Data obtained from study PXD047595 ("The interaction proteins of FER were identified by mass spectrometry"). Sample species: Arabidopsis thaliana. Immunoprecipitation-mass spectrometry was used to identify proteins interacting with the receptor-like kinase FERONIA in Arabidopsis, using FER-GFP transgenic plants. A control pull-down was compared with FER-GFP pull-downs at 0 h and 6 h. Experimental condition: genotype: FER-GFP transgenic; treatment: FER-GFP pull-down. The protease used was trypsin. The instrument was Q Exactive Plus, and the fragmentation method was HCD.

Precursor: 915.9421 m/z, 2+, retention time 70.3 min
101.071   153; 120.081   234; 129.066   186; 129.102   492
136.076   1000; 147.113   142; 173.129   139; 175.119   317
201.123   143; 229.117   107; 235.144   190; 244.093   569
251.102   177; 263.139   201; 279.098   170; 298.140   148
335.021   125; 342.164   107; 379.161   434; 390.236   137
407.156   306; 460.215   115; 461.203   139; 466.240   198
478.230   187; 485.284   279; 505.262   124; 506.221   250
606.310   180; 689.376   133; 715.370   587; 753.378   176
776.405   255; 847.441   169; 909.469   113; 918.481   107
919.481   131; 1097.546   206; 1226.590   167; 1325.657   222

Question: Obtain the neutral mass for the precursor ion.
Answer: The m/z less the proton mass (1.00728), all multiplied by 2, is 1829.870 Da.

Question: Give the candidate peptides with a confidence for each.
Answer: GADYVVESTGVFTDKDK - very strong

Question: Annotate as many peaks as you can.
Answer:
101.071: a2
120.081: Imm-F
129.066: b2
129.102: y1-18
136.076: Imm-Y
147.113: y1
201.123: internal VE-28
229.117: internal VE
235.144: internal YV-28
244.093: b3
251.102: internal DY-28
263.139: internal YV
279.098: internal DY
379.161: a4
390.236: y3
407.156: b4
478.230: a5
505.262: y4
506.221: b5
606.310: y5
753.378: y6
909.469: y8
1097.546: y10
1226.590: y11
1325.657: y12

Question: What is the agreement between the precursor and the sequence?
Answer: The calculated value is m/z 915.9414, and the resulting error is +0.7 ppm.

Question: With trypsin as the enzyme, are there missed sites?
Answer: 1 missed: after K15.

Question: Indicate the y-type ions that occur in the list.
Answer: y1, y3, y4, y5, y6, y8, y10, y11 and y12.